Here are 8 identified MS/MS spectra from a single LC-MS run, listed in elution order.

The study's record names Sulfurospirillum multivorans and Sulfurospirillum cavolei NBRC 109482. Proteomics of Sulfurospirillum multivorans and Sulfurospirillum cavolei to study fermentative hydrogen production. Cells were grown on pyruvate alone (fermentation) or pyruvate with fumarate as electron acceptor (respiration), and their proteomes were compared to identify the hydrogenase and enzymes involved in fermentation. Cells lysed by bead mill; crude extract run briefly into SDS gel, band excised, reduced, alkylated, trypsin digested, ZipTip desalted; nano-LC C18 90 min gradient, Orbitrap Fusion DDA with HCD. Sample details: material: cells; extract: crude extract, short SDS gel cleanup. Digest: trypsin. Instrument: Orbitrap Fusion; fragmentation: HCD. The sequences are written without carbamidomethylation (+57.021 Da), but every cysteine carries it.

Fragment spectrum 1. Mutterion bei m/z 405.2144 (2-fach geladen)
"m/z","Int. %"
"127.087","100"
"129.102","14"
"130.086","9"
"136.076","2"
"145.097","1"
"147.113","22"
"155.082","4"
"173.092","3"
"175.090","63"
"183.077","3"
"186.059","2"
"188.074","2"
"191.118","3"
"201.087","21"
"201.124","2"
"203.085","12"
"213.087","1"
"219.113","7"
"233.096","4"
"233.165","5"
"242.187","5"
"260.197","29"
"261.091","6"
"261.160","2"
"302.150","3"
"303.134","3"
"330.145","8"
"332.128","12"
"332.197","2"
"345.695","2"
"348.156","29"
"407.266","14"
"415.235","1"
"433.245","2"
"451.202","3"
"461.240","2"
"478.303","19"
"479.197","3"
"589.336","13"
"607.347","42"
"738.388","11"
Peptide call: AMEAFLK
Confidence in the match: firm, 99%
Runners-up: none
Formula: C37H60N8O10S
Intensity explained: 74%
Precursor neutral mass: 808.414 Da
Explained peaks:
129.102 y1-H2O
130.086 y1-NH3
147.113 y1
173.092 EA-CO internal
175.090 a2
183.077 EA-H2O internal
191.118 AF-CO internal
201.087 EA internal
203.085 b2
219.113 AF internal
233.096 ME-CO internal
233.165 FL-CO internal
242.187 y2-H2O
260.197 y2
261.091 ME internal
261.160 FL internal
330.145 EAF-H2O internal
332.128 b3
332.197 AFL internal
348.156 EAF internal
407.266 y3
461.240 EAFL internal
478.303 y4
479.197 MEAF internal
589.336 y5-H2O
607.347 y5
738.388 y6

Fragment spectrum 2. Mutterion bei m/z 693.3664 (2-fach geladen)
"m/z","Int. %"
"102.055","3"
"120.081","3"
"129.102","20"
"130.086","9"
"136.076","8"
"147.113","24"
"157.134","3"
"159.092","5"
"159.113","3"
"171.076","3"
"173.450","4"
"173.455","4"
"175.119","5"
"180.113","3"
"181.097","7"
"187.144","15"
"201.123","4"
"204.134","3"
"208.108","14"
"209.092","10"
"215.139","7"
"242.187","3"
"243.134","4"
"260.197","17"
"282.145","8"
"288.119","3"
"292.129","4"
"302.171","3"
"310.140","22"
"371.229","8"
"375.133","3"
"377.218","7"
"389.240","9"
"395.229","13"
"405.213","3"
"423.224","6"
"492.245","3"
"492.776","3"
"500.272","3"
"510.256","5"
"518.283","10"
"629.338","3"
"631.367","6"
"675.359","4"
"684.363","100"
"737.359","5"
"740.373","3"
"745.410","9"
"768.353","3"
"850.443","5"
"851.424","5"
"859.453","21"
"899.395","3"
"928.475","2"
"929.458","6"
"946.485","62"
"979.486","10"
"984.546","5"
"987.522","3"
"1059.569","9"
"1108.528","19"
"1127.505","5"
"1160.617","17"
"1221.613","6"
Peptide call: QPTLSNNLEELK
Confidence in the match: firm, 99%
Runners-up: none
Formula: C59H100N16O22
Intensity explained: 80%
Precursor neutral mass: 1384.718 Da
Explained peaks:
102.055 Imm-E
129.102 y1-H2O
130.086 y1-NH3
147.113 y1
187.144 TL-CO internal
201.123 LS internal
208.108 b2-H2O
209.092 b2-NH3
215.139 TL internal
242.187 y2-H2O
243.134 LE internal
260.197 y2
302.171 TLS internal
310.140 b3-NH3
371.229 y3-H2O
389.240 y3
423.224 b4-NH3
500.272 y4-H2O
510.256 b5-NH3
518.283 y4
629.338 y11^2
631.367 y5
684.363 parent-H2O^2
737.359 b7-H2O
745.410 y6
850.443 b8-H2O
851.424 b8-NH3
859.453 y7
928.475 y8-H2O
929.458 y8-NH3
946.485 y8
979.486 b9-H2O
1059.569 y9
1108.528 b10-H2O
1160.617 y10
1221.613 b11-H2O

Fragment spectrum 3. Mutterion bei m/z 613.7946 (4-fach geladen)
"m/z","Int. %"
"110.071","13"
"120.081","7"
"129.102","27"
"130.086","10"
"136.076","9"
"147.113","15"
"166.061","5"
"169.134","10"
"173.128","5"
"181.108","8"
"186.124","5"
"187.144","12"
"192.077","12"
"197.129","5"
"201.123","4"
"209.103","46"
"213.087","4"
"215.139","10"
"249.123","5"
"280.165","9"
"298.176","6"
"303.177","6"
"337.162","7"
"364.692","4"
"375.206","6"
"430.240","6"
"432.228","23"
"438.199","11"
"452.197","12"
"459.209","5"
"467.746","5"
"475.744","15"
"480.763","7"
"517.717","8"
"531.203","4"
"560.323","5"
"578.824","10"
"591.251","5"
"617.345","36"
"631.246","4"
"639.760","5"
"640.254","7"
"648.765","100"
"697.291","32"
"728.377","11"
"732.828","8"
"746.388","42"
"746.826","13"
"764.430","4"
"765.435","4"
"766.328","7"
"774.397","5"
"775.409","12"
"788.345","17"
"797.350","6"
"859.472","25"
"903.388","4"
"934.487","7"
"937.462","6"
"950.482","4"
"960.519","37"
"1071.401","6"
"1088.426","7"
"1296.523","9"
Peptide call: AHQENWHMFDPVTLEGKGPMK
Confidence in the match: firm, 99%
Runners-up: none
Formula: C109H162N30O31S2
Intensity explained: 82%
Precursor neutral mass: 2451.149 Da
Explained peaks:
110.071 Imm-H
120.081 Imm-F
129.102 y1-H2O
130.086 y1-NH3
147.113 y1
169.134 PV-CO internal
173.128 VT-CO internal
181.108 a2
186.124 GK internal
187.144 TL-CO internal
197.129 PV internal
201.123 VT internal
209.103 b2
213.087 DP internal
215.139 TL internal
280.165 PVT-H2O internal
298.176 PVT internal
337.162 b3
364.692 y7-H2O^2
375.206 y3
430.240 y8^2
432.228 y4
452.197 b7^2
480.763 y9^2
517.717 b8^2
531.203 HMFD internal
560.323 y5
578.824 y11^2
591.251 b9^2
617.345 y6
639.760 b10-H2O^2
640.254 b10-NH3^2
648.765 b10^2
697.291 b11^2
728.377 y7-H2O
746.388 y7
746.826 b12^2
766.328 b6
788.345 b13-H2O^2
797.350 b13^2
859.472 y8
903.388 b7
960.519 y9
1296.523 b10

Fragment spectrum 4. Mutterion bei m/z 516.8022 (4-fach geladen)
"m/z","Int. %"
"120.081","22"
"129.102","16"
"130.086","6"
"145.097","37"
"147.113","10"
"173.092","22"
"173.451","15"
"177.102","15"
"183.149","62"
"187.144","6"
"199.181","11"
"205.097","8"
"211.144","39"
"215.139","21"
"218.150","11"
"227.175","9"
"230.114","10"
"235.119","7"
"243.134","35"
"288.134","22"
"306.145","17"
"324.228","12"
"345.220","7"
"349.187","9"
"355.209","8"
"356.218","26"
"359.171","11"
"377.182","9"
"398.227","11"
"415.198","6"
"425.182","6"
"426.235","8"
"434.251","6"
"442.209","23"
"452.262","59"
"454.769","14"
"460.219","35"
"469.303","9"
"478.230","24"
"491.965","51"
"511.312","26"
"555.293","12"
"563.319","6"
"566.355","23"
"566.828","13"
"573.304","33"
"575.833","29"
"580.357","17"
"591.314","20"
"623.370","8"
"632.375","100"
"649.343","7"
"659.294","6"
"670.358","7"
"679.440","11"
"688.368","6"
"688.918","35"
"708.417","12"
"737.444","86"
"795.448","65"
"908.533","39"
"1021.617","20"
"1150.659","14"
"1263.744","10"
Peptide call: TAGFTLPILELLSQKPHAK
Confidence in the match: firm, 99%
Runners-up: none
Formula: C96H158N24O26
Intensity explained: 93%
Precursor neutral mass: 2063.180 Da
Explained peaks:
120.081 Imm-F
129.102 y1-H2O
130.086 y1-NH3
145.097 a2
147.113 y1
173.092 b2
177.102 GF-CO internal
183.149 LP-CO internal
187.144 TL-CO internal
199.181 IL-CO internal
205.097 GF internal
211.144 LP internal
215.139 TL internal
218.150 y2
227.175 IL internal
230.114 b3
235.119 PH internal
243.134 LE internal
288.134 GFT-H2O internal
306.145 GFT internal
324.228 LPI internal
349.187 a4
355.209 y3
356.218 ILE internal
359.171 b4-H2O
377.182 b4
398.227 y7^2
434.251 y4-H2O
452.262 y4
454.769 y8^2
460.219 b5-H2O
469.303 ILEL internal
478.230 b5
491.965 y13^3
511.312 y9^2
563.319 a6
566.355 PILEL internal
566.828 y10-H2O^2
573.304 b6-H2O
575.833 y10^2
580.357 y5
591.314 b6
623.370 y11-H2O^2
632.375 y11^2
670.358 b7-H2O
679.440 PILELL internal
688.368 b7
688.918 y12^2
708.417 y6
737.444 y13^2
795.448 y7
908.533 y8
1021.617 y9
1150.659 y10
1263.744 y11

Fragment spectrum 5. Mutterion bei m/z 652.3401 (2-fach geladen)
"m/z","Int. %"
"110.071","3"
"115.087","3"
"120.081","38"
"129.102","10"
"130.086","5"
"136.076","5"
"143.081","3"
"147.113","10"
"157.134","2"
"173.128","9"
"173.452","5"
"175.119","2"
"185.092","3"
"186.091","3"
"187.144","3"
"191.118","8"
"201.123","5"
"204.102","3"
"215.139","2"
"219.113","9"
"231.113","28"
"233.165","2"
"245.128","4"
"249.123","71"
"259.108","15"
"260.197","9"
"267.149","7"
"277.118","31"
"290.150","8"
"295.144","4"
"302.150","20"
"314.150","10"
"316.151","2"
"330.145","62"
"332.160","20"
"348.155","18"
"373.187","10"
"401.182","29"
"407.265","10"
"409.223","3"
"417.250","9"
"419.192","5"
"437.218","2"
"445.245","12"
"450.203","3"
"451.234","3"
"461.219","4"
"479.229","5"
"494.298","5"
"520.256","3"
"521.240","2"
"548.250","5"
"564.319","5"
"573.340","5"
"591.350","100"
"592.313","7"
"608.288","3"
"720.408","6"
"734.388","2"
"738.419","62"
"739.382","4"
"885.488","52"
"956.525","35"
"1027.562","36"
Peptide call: EFAAFFPSFIK
Confidence in the match: firm, 99%
Runners-up: none
Formula: C67H90N12O15
Intensity explained: 83%
Precursor neutral mass: 1302.666 Da
Explained peaks:
115.087 AA-CO internal
120.081 Imm-F
129.102 y1-H2O
130.086 y1-NH3
143.081 AA internal
147.113 y1
185.092 PS internal
191.118 FA-CO internal
219.113 FA internal
245.128 FP internal
249.123 a2
259.108 b2-H2O
260.197 y2
267.149 FF-CO internal
277.118 b2
290.150 FAA internal
295.144 FF internal
314.150 FPS-H2O internal
330.145 b3-H2O
332.160 FPS internal
348.155 b3
401.182 b4-H2O
407.265 y3
419.192 b4
437.218 FAAF internal
445.245 PSFI internal
479.229 FFPS internal
494.298 y4
548.250 b5-H2O
573.340 y5-H2O
591.350 y5
720.408 y6-H2O
738.419 y6
885.488 y7
956.525 y8
1027.562 y9

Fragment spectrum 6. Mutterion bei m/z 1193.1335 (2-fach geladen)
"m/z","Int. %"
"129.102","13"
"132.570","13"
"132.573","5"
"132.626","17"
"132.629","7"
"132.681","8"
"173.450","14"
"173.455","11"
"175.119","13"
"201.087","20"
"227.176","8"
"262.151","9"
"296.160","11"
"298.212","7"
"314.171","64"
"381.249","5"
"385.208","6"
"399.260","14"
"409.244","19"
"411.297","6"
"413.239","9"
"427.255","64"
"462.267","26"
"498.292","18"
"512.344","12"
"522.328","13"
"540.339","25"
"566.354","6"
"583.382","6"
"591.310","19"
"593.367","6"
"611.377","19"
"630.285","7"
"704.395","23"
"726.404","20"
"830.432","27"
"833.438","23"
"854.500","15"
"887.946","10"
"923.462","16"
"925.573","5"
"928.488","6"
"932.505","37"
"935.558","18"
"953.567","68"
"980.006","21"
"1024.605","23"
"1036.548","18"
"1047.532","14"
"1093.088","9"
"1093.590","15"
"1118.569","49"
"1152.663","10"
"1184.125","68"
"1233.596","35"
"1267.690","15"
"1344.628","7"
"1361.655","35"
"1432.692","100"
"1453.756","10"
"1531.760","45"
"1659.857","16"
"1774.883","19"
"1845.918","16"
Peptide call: EALLLADKVAQDADVEIESLSR
Confidence in the match: firm, 99%
Runners-up: none
Formula: C102H173N27O38
Intensity explained: 89%
Precursor neutral mass: 2384.252 Da
Explained peaks:
175.119 y1
201.087 b2
227.176 LL internal
262.151 y2
296.160 b3-H2O
298.212 ALL internal
314.171 b3
399.260 a4
409.244 b4-H2O
411.297 ALLL internal
413.239 LLAD internal
427.255 b4
462.267 y4
512.344 a5
522.328 b5-H2O
540.339 b5
583.382 a6
591.310 y5
593.367 b6-H2O
611.377 b6
704.395 y6
726.404 b7
830.432 y15^2
833.438 y7
854.500 b8
887.946 y16^2
923.462 y17^2
925.573 a9
932.505 y8
935.558 b9-H2O
953.567 b9
980.006 y18^2
1024.605 b10
1036.548 y19^2
1047.532 y9
1093.088 y20^2
1093.590 y20^2 13C
1118.569 y10
1152.663 b11
1184.125 parent-H2O^2
1233.596 y11
1267.690 b12
1344.628 y12-NH3
1361.655 y12
1432.692 y13
1453.756 b14
1531.760 y14
1659.857 y15
1774.883 y16
1845.918 y17

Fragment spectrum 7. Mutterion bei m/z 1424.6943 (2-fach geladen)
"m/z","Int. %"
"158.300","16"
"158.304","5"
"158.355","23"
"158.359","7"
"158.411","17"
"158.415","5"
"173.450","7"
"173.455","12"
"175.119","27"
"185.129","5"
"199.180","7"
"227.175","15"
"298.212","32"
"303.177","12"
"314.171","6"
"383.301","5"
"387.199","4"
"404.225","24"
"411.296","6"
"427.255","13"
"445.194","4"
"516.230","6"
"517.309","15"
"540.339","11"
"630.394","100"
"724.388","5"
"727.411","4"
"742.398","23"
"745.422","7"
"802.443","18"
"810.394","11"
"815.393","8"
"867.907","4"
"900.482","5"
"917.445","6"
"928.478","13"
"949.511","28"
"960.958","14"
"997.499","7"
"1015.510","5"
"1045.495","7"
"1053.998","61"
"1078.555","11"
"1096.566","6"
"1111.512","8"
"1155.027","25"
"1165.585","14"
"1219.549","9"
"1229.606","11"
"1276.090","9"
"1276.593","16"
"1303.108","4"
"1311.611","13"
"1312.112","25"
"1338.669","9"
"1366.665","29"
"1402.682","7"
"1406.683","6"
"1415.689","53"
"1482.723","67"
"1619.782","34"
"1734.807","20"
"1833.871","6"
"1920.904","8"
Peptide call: ILALESDWSVDHGPYSEFGDLLTQR
Confidence in the match: firm, 99%
Runners-up: none
Formula: C128H190N32O42
Intensity explained: 88%
Precursor neutral mass: 2847.374 Da
Explained peaks:
175.119 y1
185.129 LA internal
199.180 a2
227.175 b2
298.212 b3
303.177 y2
314.171 ALE internal
383.301 a4
387.199 y3-NH3
404.225 y3
411.296 b4
427.255 LALE internal
445.194 LESD internal
517.309 y4
540.339 b5
630.394 y5
724.388 b7-H2O
727.411 y6-H2O
742.398 b7
745.422 y6
802.443 y7
810.394 y14^2
867.907 y15^2
900.482 a8
917.445 y16^2
928.478 b8
949.511 y8
960.958 y17^2
997.499 b9-H2O
1015.510 b9
1045.495 y18-NH3^2
1053.998 y18^2
1078.555 y9
1096.566 b10-H2O
1111.512 y19^2
1155.027 y20^2
1165.585 y10
1219.549 y21^2
1229.606 b11
1276.090 y22^2
1276.593 y22^2 13C
1311.611 y23^2
1312.112 y23^2 13C
1338.669 a12
1366.665 b12
1415.689 parent-H2O^2
1482.723 y13
1619.782 y14
1734.807 y15
1833.871 y16
1920.904 y17

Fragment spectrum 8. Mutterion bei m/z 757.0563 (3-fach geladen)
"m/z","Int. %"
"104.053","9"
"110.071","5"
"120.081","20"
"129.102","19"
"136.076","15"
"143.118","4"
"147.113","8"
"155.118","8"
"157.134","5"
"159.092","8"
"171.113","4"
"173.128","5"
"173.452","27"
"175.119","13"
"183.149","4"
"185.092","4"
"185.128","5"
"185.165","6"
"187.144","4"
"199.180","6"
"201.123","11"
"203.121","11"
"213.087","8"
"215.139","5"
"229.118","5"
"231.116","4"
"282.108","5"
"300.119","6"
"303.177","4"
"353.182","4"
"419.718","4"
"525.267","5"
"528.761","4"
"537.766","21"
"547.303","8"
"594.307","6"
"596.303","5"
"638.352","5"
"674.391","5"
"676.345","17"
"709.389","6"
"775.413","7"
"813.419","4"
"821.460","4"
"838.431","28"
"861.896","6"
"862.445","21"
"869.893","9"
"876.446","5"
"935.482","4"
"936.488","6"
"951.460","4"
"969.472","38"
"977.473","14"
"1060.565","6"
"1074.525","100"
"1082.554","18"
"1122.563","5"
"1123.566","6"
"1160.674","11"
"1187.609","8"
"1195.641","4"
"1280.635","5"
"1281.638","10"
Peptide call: APTPSAAIEMILPDSVEMLQR
Confidence in the match: firm, 99%
Runners-up: none
Formula: C98H165N25O32S2
Intensity explained: 60%
Precursor neutral mass: 2268.147 Da
Explained peaks:
104.053 Imm-M
157.134 AI-CO internal
175.119 y1
185.092 PS internal
185.128 AI internal
201.123 VE-CO internal
213.087 PD internal
229.118 VE internal
282.108 PDS-H2O internal
300.119 PDS internal
303.177 y2
525.267 b6
528.761 y9-H2O^2
537.766 y9^2
547.303 y4
594.307 y10^2
596.303 b7
676.345 y5
709.389 b8
775.413 y6
838.431 b9
862.445 y7
951.460 b10-H2O
969.472 b10
977.473 y8
1074.525 y9
1082.554 b11
1187.609 y10
1195.641 b12